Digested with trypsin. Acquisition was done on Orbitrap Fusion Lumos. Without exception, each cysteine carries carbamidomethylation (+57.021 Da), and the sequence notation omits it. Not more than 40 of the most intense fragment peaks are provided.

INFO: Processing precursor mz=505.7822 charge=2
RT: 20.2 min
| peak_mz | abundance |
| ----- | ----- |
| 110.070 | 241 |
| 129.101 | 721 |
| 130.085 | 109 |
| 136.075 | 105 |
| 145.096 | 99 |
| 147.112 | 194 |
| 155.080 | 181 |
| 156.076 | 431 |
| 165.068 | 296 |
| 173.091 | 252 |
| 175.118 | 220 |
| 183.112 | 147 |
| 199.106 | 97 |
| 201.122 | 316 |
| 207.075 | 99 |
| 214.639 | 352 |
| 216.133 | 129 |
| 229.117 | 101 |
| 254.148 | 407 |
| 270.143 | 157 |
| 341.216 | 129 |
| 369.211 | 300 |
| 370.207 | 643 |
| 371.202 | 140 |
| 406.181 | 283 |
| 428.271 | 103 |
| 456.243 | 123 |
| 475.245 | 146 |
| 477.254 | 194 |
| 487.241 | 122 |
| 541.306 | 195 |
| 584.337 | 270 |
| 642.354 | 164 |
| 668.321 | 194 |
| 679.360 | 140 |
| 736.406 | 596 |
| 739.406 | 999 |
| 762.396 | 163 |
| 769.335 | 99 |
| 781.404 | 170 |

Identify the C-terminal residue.
Histidine (H).

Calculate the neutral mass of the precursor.
Neutral mass: 1009.550 Da; formula: (m/z − 1.00728) × 2.

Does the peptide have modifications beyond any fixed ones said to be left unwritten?
No, none.

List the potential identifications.
#1 ATVPTAVSKH	almost certain, 99%

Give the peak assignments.
156.076 is y(1), 371.202 is y(3), 642.354 is y(6), 739.406 is y(7), 370.207 is y(7)(2+), 173.091 is b(2), 369.211 is b(4), 155.080 is b(2)-18, 254.148 is b(3)-18, 145.096 is a(2), 341.216 is a(4), 183.112 is int(TV-18), 199.106 is int(PT), 201.122 is int(TV), 216.133 is int(SK), 270.143 is int(PTA), 456.243 is int(PTAVS), 584.337 is int(PTAVSK), 110.070 is immonium H